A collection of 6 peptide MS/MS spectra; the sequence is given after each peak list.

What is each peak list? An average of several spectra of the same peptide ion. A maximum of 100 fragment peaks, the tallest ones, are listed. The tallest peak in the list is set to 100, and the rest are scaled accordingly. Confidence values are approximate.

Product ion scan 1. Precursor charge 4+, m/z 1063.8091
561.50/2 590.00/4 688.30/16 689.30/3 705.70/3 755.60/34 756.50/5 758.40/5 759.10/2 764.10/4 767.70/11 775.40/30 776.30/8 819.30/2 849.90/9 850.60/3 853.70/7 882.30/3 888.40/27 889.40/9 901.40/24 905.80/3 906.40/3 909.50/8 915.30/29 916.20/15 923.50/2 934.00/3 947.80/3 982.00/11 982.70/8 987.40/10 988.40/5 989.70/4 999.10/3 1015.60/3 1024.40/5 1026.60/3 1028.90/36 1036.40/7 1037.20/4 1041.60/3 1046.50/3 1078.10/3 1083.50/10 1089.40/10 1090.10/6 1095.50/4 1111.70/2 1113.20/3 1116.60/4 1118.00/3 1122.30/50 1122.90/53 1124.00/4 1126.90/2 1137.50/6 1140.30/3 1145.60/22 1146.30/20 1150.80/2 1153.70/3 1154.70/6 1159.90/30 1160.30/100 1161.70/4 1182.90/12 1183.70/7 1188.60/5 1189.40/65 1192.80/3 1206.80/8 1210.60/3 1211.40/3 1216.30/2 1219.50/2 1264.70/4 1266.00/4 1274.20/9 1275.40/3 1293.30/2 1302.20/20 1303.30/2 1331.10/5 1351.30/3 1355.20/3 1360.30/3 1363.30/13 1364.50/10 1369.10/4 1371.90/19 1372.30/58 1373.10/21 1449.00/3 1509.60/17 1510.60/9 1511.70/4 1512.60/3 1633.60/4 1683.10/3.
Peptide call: QAILQHKPVYIEIPTNMANQPC[+57.0215]PVPGPISAVISPEISDK (very high)
Monoisotopic mass: 4251.2072 Da | Organism: Schizosaccharomyces pombe
What each peak is: 688.30 -> y_6, 689.30 -> y_6 13C, 755.60 -> y_15^2, 767.70 -> b_13^2, 775.40 -> y_7, 776.30 -> y_7 13C, 819.30 -> b_7, 849.90 -> b_22^3, 888.40 -> y_8, 889.40 -> y_8 13C, 915.30 -> b_24^3, 982.00 -> y_19^2, 987.40 -> y_9, 988.40 -> y_9 13C, 1015.60 -> b_9, 1089.40 -> b_30^3, 1122.30 -> b_31^3, 1145.60 -> y_11, 1160.30 -> b_32^3, 1189.40 -> b_33^3, 1274.20 -> b_22^2, 1302.20 -> b_36^3, 1360.30 -> y_26^2, 1363.30 -> b_24-H2O^2, 1372.30 -> b_24^2, 1509.60 -> y_15, 1510.60 -> y_15 13C

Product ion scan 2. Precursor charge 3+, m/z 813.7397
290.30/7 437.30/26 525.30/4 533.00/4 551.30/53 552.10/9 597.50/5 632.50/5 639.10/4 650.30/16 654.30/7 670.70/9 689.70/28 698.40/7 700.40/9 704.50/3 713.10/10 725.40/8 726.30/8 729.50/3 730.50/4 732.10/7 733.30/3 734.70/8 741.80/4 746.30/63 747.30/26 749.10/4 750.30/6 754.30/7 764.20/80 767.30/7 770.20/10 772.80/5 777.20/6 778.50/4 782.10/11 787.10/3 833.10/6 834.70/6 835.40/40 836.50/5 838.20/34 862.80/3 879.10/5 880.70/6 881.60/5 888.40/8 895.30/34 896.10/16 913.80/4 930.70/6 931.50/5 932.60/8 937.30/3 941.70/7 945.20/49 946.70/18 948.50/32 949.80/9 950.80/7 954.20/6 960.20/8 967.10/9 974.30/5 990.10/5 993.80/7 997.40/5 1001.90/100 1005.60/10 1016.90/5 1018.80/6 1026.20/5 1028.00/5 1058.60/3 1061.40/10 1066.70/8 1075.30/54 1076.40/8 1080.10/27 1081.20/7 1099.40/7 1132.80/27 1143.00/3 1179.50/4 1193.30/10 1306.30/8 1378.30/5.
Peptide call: ILGKPYDEMMEAIIANVNFDR (very high)
Monoisotopic mass: 2438.1974 Da | Organism: Schizosaccharomyces pombe
What each peak is: 290.30 -> y_2, 437.30 -> y_3, 551.30 -> y_4, 650.30 -> y_5, 689.70 -> b_12^2, 746.30 -> b_13^2, 764.20 -> y_6, 835.40 -> y_7, 836.50 -> y_7 13C, 838.20 -> b_15^2, 895.30 -> b_16^2, 945.20 -> b_17^2, 948.50 -> y_8, 1001.90 -> b_18^2, 1005.60 -> y_17-H2O^2, 1061.40 -> y_9, 1075.30 -> b_19^2, 1132.80 -> y_10 or b_20^2

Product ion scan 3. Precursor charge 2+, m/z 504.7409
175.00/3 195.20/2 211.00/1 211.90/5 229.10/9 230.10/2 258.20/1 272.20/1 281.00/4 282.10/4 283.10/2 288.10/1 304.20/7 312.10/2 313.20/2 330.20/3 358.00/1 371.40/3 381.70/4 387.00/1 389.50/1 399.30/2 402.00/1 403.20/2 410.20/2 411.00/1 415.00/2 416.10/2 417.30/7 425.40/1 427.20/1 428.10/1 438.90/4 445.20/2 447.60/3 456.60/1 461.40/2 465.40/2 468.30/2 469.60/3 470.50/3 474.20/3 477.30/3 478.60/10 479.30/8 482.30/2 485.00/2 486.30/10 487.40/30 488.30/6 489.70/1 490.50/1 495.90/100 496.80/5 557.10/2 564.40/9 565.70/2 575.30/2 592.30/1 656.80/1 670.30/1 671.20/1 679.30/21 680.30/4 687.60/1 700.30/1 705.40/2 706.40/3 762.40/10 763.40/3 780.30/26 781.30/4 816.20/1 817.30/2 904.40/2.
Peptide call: NNTDFLER (very high)
Monoisotopic mass: 1007.4672 Da | Organism: Schizosaccharomyces pombe
What each peak is: 175.00 -> y_1, 229.10 -> b_2, 304.20 -> y_2, 312.10 -> b_3-H2O, 313.20 -> b_3-NH3, 330.20 -> b_3, 417.30 -> y_3, 445.20 -> b_4, 495.90 -> precursor-H2O^2, 564.40 -> y_4, 679.30 -> y_5, 680.30 -> y_5 13C, 762.40 -> y_6-H2O, 780.30 -> y_6, 781.30 -> y_6 13C

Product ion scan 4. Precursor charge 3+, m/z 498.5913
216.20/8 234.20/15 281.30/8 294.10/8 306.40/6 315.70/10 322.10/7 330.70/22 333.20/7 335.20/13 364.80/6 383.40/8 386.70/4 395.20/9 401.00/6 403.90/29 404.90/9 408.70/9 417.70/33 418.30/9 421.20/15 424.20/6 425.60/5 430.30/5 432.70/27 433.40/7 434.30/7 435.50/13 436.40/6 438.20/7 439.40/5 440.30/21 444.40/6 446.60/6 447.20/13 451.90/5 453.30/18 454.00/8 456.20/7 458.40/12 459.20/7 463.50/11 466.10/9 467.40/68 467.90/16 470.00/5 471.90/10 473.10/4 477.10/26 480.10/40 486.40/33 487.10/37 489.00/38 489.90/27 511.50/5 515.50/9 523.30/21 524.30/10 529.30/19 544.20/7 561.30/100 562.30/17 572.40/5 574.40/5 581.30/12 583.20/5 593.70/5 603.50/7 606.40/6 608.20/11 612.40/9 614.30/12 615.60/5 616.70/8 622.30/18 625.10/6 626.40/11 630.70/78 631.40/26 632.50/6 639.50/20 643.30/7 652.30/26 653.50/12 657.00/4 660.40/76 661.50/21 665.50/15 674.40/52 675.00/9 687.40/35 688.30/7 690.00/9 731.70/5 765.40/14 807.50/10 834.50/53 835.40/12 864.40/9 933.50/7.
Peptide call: KGDEVTGFVNNVSK (very high)
Monoisotopic mass: 1492.7522 Da | Organism: Schizosaccharomyces pombe
What each peak is: 234.20 -> y_2, 281.30 -> y_5^2, 315.70 -> b_6^2, 330.70 -> y_6^2, 333.20 -> y_3, 417.70 -> b_8^2, 432.70 -> y_8^2, 447.20 -> y_4, 458.40 -> b_9-H2O^2, 467.40 -> b_9^2, 529.30 -> b_5, 561.30 -> y_5, 562.30 -> y_5 13C, 581.30 -> b_11^2, 630.70 -> b_12^2, 660.40 -> y_6, 661.50 -> y_6 13C, 665.50 -> b_13-H2O^2, 674.40 -> b_13^2, 687.40 -> b_7, 688.30 -> b_7 13C, 807.50 -> y_7, 834.50 -> b_8, 835.40 -> b_8 13C, 933.50 -> b_9

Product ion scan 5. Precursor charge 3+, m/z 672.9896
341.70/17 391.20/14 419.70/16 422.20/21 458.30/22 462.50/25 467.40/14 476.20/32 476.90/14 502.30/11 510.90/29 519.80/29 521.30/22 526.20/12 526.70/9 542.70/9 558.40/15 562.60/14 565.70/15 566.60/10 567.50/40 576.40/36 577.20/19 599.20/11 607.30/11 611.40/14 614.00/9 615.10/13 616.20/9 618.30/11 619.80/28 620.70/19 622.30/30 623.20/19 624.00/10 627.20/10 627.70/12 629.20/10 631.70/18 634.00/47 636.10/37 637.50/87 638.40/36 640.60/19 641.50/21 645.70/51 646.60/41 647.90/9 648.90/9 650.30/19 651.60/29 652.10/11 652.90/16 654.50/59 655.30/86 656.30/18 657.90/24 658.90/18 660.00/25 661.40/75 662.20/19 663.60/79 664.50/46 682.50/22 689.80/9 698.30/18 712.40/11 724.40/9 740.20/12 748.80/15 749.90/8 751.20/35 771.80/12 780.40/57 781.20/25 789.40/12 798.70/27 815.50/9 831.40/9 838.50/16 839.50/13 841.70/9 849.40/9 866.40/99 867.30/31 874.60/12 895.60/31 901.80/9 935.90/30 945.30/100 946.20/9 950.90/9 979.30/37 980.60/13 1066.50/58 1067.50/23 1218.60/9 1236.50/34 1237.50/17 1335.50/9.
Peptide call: KVDDSHVGLSLDETVC[+57.0215]DK (very high)
Monoisotopic mass: 2015.9470 Da | Organism: Schizosaccharomyces pombe
What each peak is: 341.70 -> b_6^2, 391.20 -> b_7^2, 419.70 -> b_8^2, 422.20 -> y_3, 458.30 -> b_4, 476.20 -> b_9^2, 519.80 -> b_10^2, 521.30 -> y_4, 567.50 -> b_11-H2O^2, 576.40 -> b_11^2, 622.30 -> y_5, 634.00 -> b_12^2, 698.30 -> b_13^2, 748.80 -> b_14^2, 751.20 -> y_6, 780.40 -> y_14^2, 798.70 -> b_15^2, 866.40 -> y_7, 867.30 -> y_7 13C, 895.60 -> y_16^2, 935.90 -> b_17^2 or y_17-H2O^2, 945.30 -> y_17^2, 979.30 -> y_8, 1066.50 -> y_9, 1067.50 -> y_9 13C, 1236.50 -> y_11, 1237.50 -> y_11 13C, 1335.50 -> y_12

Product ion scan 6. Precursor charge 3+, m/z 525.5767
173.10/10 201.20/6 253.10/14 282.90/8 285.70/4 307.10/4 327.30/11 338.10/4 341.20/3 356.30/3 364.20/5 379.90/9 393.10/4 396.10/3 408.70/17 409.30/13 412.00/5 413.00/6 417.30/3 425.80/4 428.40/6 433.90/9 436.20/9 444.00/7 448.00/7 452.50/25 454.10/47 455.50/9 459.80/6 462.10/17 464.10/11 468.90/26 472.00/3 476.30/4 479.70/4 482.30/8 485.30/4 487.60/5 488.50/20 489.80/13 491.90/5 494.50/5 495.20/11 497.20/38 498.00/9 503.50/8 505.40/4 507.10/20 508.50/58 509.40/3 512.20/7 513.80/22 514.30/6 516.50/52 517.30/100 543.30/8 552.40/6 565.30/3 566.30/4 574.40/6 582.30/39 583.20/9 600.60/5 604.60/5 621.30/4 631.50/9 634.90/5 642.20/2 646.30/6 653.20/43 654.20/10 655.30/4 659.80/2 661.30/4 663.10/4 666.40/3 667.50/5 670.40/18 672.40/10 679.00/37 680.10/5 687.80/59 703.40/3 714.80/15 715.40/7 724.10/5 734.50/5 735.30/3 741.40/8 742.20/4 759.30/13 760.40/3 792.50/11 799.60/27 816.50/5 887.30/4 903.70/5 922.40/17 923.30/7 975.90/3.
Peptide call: SLLNDESYAQFC[+57.0215]K (very high)
Monoisotopic mass: 1573.7083 Da | Organism: Schizosaccharomyces pombe
What each peak is: 173.10 -> a_2, 201.20 -> b_2, 307.10 -> y_2, 327.30 -> y_5^2, 408.70 -> y_6^2, 436.20 -> y_3-H2O, 452.50 -> y_7^2, 454.10 -> y_3, 462.10 -> b_8^2, 497.20 -> b_9^2, 516.50 -> y_8^2, 543.30 -> b_5, 582.30 -> y_4, 583.20 -> y_4 13C, 631.50 -> y_10^2, 653.20 -> y_5, 654.20 -> y_5 13C, 672.40 -> b_6, 679.00 -> y_11-H2O^2, 687.80 -> y_11^2, 714.80 -> b_12^2, 759.30 -> b_7, 760.40 -> b_7 13C, 922.40 -> b_8, 923.30 -> b_8 13C

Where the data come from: Sampled organism(s): Schizosaccharomyces pombe. For these spectra the fragmentation method was CID. The fragment scans are low resolution (about ±0.5 m/z).